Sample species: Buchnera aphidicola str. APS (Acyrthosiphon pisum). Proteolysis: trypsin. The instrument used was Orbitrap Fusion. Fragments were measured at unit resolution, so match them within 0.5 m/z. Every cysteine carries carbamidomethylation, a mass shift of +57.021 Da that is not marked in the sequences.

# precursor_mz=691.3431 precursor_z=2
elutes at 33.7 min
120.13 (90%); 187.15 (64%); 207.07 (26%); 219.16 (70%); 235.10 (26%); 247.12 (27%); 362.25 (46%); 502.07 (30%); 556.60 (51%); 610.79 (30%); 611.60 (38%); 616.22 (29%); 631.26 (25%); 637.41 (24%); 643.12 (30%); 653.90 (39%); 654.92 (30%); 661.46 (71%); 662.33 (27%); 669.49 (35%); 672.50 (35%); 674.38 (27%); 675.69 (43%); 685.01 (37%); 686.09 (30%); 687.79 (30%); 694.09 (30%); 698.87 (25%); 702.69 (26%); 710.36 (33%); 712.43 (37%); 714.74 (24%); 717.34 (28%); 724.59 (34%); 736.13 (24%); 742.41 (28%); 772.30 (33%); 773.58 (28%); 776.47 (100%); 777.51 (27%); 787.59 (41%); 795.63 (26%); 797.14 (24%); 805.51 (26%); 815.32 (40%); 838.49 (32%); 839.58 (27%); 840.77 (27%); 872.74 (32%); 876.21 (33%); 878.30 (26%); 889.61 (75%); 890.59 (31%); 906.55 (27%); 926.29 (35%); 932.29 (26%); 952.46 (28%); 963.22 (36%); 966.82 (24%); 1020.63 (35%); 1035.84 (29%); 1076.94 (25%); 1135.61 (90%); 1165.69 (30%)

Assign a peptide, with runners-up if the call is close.
FVDMIDGQSITR, probability 99%

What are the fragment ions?
661.46,y6
776.47,y7
889.61,y8
1020.63,y9
1135.61,y10
247.12,b2
362.25,b3
906.55,b8
219.16,a2
662.33,y6 iso1
777.51,y7 iso1
890.59,y8 iso1

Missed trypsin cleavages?
There are none.

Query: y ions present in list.
y6, y7, y8, y9 and y10.